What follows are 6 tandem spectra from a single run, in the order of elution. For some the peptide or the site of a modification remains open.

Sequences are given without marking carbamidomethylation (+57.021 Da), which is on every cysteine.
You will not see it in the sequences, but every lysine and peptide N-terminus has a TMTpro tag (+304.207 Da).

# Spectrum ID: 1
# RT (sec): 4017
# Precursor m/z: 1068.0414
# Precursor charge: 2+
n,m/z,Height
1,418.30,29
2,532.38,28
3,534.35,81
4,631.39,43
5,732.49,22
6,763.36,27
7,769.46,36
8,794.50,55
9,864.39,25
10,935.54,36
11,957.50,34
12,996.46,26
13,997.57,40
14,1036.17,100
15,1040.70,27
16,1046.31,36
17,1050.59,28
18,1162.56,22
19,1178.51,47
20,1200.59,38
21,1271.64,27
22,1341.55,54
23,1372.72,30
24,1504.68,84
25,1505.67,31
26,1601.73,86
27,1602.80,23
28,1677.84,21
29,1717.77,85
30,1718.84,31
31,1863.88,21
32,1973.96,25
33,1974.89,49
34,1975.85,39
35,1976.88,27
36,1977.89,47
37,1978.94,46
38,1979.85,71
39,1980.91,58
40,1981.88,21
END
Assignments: 534.35 is y_4 | 763.36 is y_7 +GGN[Deamidated] | 864.39 is y_8 +T | 935.54 is y_9 +A | 1178.51 is y_11 +NE | 1341.55 is y_12 +Y | 1504.68 is y_13 +Y | 1717.77 is y_15 +NV | 418.30 is b_1 +I | 532.38 is b_2 +N | 631.39 is b_3 +V | 794.50 is b_4 +Y | 957.50 is b_5 +Y | 1200.59 is b_7 +NE | 1271.64 is b_8 +A | 1372.72 is b_9 +T | 1601.73 is b_12 +GGN[Deamidated] | 1863.88 is b_14 +YV | 1505.67 is y_13 isotope | 1602.80 is b_12 isotope | 1718.84 is y_15 isotope
Call: INVYYNEATGGN[Deamidated]YVPR 99%
Modifications: deamidation on N12
Protein match: Tubulin beta-4A chain (TUBB4A, P04350)
Order not fixed by the main ion series: N6-E7, G10-N12, Y13-V14, P15-R16

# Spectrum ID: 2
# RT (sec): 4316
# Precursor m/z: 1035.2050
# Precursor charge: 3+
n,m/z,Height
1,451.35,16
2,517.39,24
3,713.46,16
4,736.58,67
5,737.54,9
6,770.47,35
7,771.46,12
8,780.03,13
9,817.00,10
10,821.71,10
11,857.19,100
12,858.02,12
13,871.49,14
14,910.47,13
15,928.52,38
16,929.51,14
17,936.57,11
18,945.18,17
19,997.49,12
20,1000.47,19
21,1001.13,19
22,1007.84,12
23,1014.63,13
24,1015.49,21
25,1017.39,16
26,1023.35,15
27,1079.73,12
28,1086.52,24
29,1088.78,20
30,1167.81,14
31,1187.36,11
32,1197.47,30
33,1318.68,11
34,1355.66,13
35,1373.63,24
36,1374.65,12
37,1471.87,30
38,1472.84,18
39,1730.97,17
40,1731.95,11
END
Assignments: 451.35 is y_1 +K | 713.46 is y_3 +N[Deamidated]M[Oxidation] | 770.47 is y_4 +G | 871.49 is y_5 +T | 928.52 is y_6 +G | 1015.49 is y_7 +S | 1086.52 is y_8 +A | 1373.63 is y_11 +GTE | 817.00 is y_14++ +STA | 517.39 is b_2 +VI | 1014.63 is b_7 | 1471.87 is b_11 | 736.58 is b_11++ | 780.03 is b_12++ +S | 1730.97 is b_14 +TA | 945.18 is b_16++ +GT | 1088.78 is b_19++ +EAS | 1167.81 is b_21++ +GT | 910.47 is y_6-H2O | 997.49 is y_7-H2O | 1355.66 is y_11-H2O | 821.71 is b_13-H2O++ | 857.19 is b_14-H2O++ | 1000.47 is b_17-H2O++ | 1079.73 is b_19-H2O++ | 1187.36 is b_22-H2O++ | 771.46 is y_4 isotope | 929.51 is y_6 isotope | 1374.65 is y_11 isotope | 1472.84 is b_11 isotope | 1731.95 is b_14 isotope
Call: VIPATDLSEQISTAGTEASGTGN[Deamidated]M[Oxidation]K 90%
Modifications: deamidation on N23 and oxidation on M24
Protein match: Glycogen phosphorylase, liver form (PYGL, P06737)
Order not fixed by the main ion series: V1-I2, P3-L7, S8-I11, T13-A14, G15-T16, N23-M24

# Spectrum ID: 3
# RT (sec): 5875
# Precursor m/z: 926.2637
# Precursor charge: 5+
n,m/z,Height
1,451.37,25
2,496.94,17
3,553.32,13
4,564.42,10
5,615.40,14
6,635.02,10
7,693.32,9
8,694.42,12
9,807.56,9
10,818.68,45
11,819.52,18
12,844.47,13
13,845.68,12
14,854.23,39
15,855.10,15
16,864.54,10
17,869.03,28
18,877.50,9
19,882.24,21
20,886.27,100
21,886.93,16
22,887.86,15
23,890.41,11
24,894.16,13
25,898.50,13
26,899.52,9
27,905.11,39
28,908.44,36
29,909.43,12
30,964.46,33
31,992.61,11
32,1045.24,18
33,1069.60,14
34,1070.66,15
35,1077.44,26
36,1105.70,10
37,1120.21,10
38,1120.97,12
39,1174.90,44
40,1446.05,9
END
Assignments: 451.37 is y_1 +K | 564.42 is y_2 +L | 693.32 is y_3 +E | 869.03 is y_12++ | 882.24 is y_16+++ | 1077.44 is y_21+++ | 1120.21 is y_22+++ +E | 1174.90 is y_23+++ +Y | 694.42 is b_3 +FEI | 807.56 is b_4 +I | 992.61 is b_6 +NA | 496.94 is b_6++ | 1105.70 is b_7 +I | 635.02 is b_8++ +Y | 1446.05 is b_18++ | 553.32 is a_2 or b_7++
Call: FEIINAIYEPTEEECEWKPDEEDEISEELK at M+1 90%
Modifications: only the fixed ones
Protein match: Nucleosome assembly protein 1-like 1 (NAP1L1, P55209)
Order not fixed by the main ion series: F1-I3, N5-A6, P10-E14, C15-K18, P19-E27

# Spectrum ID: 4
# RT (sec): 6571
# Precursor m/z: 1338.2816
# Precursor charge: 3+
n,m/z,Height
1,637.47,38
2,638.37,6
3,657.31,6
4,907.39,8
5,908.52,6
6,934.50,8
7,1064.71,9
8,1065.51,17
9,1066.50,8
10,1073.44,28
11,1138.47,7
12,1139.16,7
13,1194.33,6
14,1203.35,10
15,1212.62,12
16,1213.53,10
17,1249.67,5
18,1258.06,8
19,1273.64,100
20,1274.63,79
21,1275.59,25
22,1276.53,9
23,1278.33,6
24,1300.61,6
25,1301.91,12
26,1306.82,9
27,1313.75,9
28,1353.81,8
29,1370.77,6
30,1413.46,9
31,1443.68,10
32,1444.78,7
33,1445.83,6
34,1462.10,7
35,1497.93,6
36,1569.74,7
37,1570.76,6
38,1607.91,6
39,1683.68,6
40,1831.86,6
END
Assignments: 907.39 is y_8 | 1273.64 is y_12 | 637.47 is y_12++ | 1443.68 is y_14 +GL | 934.50 is b_7 | 1065.51 is b_8 +M | 1212.62 is b_9 +F | 1569.74 is b_12 +IDE | 1683.68 is b_13 +N | 1138.47 is b_18++ | 1203.35 is b_19++ +E | 1831.86 is y_17-NH3 | 1073.44 is b_17-H2O++ or b_17-NH3++ | 1066.50 is b_8 isotope | 1213.53 is b_9 isotope | 1274.63 is y_12 isotope | 1444.78 is y_14 isotope | 1570.76 is b_12 isotope
Call: AAGDDEAMFIDENFCTALEYGLPPTAGWGM[Oxidation]GIDR at M+2 55%

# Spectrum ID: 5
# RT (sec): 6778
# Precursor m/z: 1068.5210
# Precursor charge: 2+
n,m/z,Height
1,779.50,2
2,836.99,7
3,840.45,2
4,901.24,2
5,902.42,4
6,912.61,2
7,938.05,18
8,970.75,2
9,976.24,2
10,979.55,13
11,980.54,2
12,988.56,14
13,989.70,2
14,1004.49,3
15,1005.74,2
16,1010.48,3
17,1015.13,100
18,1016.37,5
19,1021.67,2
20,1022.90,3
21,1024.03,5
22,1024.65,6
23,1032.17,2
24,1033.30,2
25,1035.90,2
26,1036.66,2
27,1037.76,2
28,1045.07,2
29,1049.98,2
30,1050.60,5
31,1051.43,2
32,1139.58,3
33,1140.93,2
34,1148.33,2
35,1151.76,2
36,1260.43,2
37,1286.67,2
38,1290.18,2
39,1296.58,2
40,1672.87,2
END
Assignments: 840.45 is b_4 | 1024.65 is b_6 +AL | 1139.58 is b_7 +D | 1286.67 is b_8 +F | 979.55 is y_9-H2O | 980.54 is y_9-H2O isotope
Call: LCYVALDFEQEMATAA 90%
Modifications: only the fixed ones
Order not fixed by the main ion series: L1-V4, A5-L6, E9-A16

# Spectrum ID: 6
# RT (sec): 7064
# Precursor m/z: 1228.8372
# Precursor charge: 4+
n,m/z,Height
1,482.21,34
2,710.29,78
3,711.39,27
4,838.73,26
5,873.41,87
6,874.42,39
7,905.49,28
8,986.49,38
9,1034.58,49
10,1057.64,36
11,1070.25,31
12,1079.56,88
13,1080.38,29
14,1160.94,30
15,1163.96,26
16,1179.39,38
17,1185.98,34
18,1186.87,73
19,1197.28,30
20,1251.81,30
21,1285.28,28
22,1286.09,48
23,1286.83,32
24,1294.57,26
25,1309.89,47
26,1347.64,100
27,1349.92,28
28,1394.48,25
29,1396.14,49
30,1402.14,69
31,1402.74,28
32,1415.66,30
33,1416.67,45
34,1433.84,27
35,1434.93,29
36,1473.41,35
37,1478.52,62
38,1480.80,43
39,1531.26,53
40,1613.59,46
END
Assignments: 482.21 is y_3 +CFR | 710.29 is y_5 +DI | 873.41 is y_6 +Y | 986.49 is y_7 +L | 1057.64 is y_8 +A | 1415.66 is y_11 +DNE | 1402.74 is y_35+++ | 905.49 is b_6 | 1034.58 is b_7 +E | 1294.57 is b_9 +PY | 1185.98 is b_19++ | 1416.67 is b_23++ | 1480.80 is b_24++ +E | 1531.26 is b_25++ +T | 1349.92 is b_22-H2O++ | 711.39 is y_5 isotope | 874.42 is y_6 isotope
Call: VSDTVVEPYNATLSIHQLVEN[Deamidated]TDETYCIDNEALYDICFR 35%; else VSDTVVEPYN[Deamidated]ATLSIHQLVENTDETYCIDNEALYDICFR 15%; else VSDTVVEPYNATLSIHQLVENTDETYCIDN[Deamidated]EALYDICFR 15%; else VSDTVVEPYNATLSIHQLVENTDETYCIDNEALYDICFR at M+1 10%

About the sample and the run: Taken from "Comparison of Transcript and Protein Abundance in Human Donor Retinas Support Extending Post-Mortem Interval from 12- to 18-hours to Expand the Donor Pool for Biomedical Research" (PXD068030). Biological source: Homo sapiens. The sample: material: retina (macular punch inferior to fovea); mixed in multiplex: post-mortem interval 12 h and 18 h, 7 donors; fraction: high pH fraction 23% acetonitrile. Proteolysis was carried out with trypsin. Spectra from Orbitrap Eclipse, fragmentation method CID. Low-resolution MS/MS; allow 0.5 m/z on fragment masses.